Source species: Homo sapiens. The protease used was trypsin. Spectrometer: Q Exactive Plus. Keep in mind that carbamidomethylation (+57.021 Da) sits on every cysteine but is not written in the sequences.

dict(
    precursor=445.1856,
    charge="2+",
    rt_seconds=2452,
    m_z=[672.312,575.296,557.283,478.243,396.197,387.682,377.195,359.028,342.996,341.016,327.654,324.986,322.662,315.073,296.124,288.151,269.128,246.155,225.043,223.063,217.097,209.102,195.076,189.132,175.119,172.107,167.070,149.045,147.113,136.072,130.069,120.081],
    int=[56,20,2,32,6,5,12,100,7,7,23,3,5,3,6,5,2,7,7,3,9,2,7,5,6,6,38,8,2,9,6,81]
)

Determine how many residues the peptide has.
Length: 7 residues.

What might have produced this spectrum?
S(+79.97)FPTMAR
Estimated confidence: 99%

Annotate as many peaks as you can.
Imm-F 120.08, y1 175.12, b2-H3PO4 217.10, y2 246.16, y5(2+) 288.15, b2 315.07, y3 377.20, parent-H3PO4(2+) 396.20, y4 478.24, y5-H2O 557.28, y5 575.30